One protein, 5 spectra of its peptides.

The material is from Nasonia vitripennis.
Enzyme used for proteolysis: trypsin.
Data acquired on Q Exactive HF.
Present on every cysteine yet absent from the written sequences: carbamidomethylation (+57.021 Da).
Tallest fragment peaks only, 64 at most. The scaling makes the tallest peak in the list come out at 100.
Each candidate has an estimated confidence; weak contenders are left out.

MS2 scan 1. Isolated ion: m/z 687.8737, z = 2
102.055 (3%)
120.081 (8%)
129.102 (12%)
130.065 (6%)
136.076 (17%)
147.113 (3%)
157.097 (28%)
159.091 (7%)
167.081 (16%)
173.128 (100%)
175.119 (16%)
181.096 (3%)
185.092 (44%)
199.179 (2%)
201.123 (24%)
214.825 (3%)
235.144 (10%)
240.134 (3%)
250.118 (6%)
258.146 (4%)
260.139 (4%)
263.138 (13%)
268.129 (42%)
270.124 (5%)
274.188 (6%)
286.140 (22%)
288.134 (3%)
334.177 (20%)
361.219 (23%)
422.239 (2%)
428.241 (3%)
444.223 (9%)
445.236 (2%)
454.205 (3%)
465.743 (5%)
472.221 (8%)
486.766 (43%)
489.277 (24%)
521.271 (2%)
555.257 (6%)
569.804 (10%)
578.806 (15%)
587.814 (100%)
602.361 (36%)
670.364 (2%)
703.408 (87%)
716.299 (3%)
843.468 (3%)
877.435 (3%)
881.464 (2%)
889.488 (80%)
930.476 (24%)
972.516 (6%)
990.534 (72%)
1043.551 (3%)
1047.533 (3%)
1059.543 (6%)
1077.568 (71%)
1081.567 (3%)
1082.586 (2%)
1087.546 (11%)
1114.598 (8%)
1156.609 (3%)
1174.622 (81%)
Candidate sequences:
#1 SLPSTWTLQSVR, firm, 99%
Peak labels: y1 = 175.119, y2 = 274.188, y3 = 361.219, y4 = 489.277, y5 = 602.361, y6 = 703.408, y7 = 889.488, y8 = 990.534, y9 = 1077.568, y10 = 1174.622, y10++ = 587.814, b2 = 201.123, y8-H2O++ = 486.766, y10-H2O = 1156.609, y10-H2O++ = 578.806, a2 = 173.128, int. PS-CO = 157.097, int. PS-H2O = 167.081, int. PS = 185.092, int. TW-CO = 260.139, int. PST-H2O = 268.129, int. TW-H2O = 270.124, int. PST = 286.140, int. TW = 288.134, int. PSTW = 472.221, W immonium = 159.091

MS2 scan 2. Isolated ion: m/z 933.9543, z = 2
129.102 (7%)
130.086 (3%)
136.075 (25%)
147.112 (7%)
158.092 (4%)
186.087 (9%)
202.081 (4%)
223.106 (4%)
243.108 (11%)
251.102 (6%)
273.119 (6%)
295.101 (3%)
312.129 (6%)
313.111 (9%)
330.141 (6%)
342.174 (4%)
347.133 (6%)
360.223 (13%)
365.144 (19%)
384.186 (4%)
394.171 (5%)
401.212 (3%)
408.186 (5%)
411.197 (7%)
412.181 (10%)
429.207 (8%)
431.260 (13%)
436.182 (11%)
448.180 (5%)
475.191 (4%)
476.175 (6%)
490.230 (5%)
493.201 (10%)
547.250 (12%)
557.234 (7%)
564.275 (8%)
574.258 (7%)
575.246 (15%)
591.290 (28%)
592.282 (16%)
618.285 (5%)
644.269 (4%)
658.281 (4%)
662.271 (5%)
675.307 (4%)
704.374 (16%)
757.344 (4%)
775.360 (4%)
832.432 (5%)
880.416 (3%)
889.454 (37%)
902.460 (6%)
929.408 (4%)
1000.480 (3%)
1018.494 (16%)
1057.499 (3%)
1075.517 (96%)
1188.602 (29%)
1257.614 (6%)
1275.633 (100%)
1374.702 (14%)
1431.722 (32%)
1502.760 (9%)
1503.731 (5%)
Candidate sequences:
#1 YSNAGVSLGEGQICAGGVK, firm, 99%
Peak labels: y1 = 147.112, y4 = 360.223, y5 = 431.260, y6 = 591.290, y7 = 704.374, y8 = 832.432, y9 = 889.454, y10 = 1018.494, y11 = 1075.517, y12 = 1188.602, y13 = 1275.633, y14 = 1374.702, y15 = 1431.722, y16 = 1502.760, b2 = 251.102, b3 = 365.144, b4 = 436.182, b5 = 493.201, y1-H2O = 129.102, y1-NH3 = 130.086, y10-H2O = 1000.480, y11-H2O = 1057.499, y13-H2O = 1257.614, b3-H2O = 347.133, b5-H2O = 475.191, b5-NH3 = 476.175, b6-H2O = 574.258, b6-NH3 = 575.246, b7-NH3 = 662.271, b8-NH3 = 775.360, a2 = 223.106, a4 = 408.186, int. NA-CO = 158.092, int. NA = 186.087, int. SN = 202.081, int. NAG = 243.108, int. SNA = 273.119, int. SNAG = 330.141, int. NAGV = 342.174, Y immonium = 136.075

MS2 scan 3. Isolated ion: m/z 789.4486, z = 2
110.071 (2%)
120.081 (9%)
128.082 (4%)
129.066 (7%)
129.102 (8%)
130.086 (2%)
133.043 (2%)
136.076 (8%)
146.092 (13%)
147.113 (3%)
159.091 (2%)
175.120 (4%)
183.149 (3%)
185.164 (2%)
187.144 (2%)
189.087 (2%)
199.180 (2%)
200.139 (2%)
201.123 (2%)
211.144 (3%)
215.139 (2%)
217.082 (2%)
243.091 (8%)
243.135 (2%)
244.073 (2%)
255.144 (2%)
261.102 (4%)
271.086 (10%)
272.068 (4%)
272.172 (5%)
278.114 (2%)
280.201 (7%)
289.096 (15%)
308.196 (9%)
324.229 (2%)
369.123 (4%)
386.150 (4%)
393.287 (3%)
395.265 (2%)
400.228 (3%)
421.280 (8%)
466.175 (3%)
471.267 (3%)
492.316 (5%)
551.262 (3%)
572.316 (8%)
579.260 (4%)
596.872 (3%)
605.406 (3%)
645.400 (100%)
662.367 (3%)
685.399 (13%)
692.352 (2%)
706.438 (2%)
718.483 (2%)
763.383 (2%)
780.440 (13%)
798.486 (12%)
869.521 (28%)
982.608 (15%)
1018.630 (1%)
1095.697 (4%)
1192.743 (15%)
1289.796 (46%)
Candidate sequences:
#1 QCPPLIAILTAQPR, firm, 99%
Peak labels: y1 = 175.120, y2 = 272.172, y3 = 400.228, y4 = 471.267, y5 = 572.316, y6 = 685.399, y7 = 798.486, y8 = 869.521, y9 = 982.608, y10 = 1095.697, y11 = 1192.743, y11++ = 596.872, y12 = 1289.796, y12++ = 645.400, b2 = 289.096, b3 = 386.150, y2-NH3 = 255.144, b2-H2O = 271.086, b2-NH3 = 272.068, b3-NH3 = 369.123, b4-NH3 = 466.175, b5-NH3 = 579.260, b7-NH3 = 763.383, a2 = 261.102, precursor-H2O++ = 780.440, int. PL-CO = 183.149, int. LT-CO = 187.144, int. PL = 211.144, int. LT = 215.139, int. PPL = 308.196, int. PLI = 324.229, int. PLIA = 395.265, int. PPLI = 421.280, int. PPLIA = 492.316, int. PPLIAI = 605.406, C(cam) immonium = 133.043

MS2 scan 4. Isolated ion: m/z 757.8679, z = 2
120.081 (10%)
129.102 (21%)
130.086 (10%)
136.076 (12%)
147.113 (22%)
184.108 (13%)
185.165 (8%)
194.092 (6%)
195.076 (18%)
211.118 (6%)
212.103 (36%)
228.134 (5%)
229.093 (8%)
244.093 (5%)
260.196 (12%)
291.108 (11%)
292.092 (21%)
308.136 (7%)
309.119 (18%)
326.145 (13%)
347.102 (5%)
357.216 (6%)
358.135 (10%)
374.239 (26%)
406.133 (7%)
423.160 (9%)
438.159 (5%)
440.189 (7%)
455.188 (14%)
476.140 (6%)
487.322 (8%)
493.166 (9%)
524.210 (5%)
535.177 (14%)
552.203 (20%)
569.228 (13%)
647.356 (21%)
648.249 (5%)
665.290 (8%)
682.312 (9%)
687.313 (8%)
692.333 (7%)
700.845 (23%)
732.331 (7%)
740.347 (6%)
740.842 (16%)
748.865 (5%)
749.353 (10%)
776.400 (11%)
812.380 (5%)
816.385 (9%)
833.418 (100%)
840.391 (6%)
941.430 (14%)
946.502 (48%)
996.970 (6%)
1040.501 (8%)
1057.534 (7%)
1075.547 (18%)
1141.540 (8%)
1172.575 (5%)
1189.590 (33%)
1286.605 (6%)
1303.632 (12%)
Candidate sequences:
#1 NPNNEIGECINLK, firm, 99%
Peak labels: y1 = 147.113, y2 = 260.196, y3 = 374.239, y4 = 487.322, y5 = 647.356, y6 = 776.400, y7 = 833.418, y8 = 946.502, y9 = 1075.547, y10 = 1189.590, y11 = 1303.632, y12++ = 700.845, b2 = 212.103, b3 = 326.145, b4 = 440.189, b5 = 569.228, b6 = 682.312, y1-H2O = 129.102, y1-NH3 = 130.086, y3-NH3 = 357.216, y7-NH3 = 816.385, y9-H2O = 1057.534, y11-NH3 = 1286.605, y12-NH3++ = 692.333, b2-H2O = 194.092, b2-NH3 = 195.076, b3-H2O = 308.136, b3-NH3 = 309.119, b4-NH3 = 423.160, b5-NH3 = 552.203, b6-NH3 = 665.290, a2 = 184.108, precursor-H2O++ = 748.865, precursor-NH3++ = 749.353, int. IN = 228.134, int. NN = 229.093, int. NE = 244.093, int. GEC = 347.102, int. NNE = 358.135, int. PNNE = 455.188

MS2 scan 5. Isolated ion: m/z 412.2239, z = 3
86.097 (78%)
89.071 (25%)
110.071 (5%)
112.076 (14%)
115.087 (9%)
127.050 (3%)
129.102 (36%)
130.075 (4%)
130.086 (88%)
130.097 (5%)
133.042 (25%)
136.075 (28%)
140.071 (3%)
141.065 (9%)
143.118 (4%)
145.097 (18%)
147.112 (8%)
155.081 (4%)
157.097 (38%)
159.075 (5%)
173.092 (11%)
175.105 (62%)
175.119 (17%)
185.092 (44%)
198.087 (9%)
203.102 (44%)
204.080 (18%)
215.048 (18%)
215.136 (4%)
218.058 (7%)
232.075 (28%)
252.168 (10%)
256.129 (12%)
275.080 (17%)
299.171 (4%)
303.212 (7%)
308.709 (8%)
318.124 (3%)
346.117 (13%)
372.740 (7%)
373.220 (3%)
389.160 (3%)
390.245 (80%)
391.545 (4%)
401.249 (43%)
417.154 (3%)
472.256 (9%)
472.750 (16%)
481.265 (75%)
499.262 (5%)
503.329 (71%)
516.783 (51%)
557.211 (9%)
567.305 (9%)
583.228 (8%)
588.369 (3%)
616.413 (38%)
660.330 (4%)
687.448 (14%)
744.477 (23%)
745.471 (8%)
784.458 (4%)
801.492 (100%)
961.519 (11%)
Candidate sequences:
#1 TTACGGALISKR, firm, 99%
Peak labels: y1 = 175.119, y2 = 303.212, y3 = 390.245, y4 = 503.329, y4++ = 252.168, y5 = 616.413, y5++ = 308.709, y6 = 687.448, y7 = 744.477, y7++ = 372.740, y8 = 801.492, y8++ = 401.249, y9 = 961.519, y9++ = 481.265, y10++ = 516.783, y11++ = 567.305, b2 = 203.102, y3-NH3 = 373.220, y8-NH3 = 784.458, y9-H2O++ = 472.256, y9-NH3++ = 472.750, b2-H2O = 185.092, b3-H2O = 256.129, a2 = 175.105, int. TA-CO = 145.097, int. TA-H2O = 155.081, int. TA = 173.092, int. AC-CO = 204.080, int. CG = 218.058, int. AC = 232.075, int. CGG = 275.080, int. GGAL = 299.171, int. ACGG = 346.117, L/I immonium = 86.097, C(cam) immonium = 133.042

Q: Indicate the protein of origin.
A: CLIP domain-containing serine protease (100114471, A0A7M6UD36).

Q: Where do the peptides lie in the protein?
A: NPNNEIGECINLK (30-42), QCPPLIAILTAQPR (43-56), TTACGGALISKR (152-163), SLPSTWTLQSVR (176-187), YSNAGVSLGEGQICAGGVK (302-320).

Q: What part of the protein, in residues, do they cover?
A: Out of 384 residues, 70; that is 18%.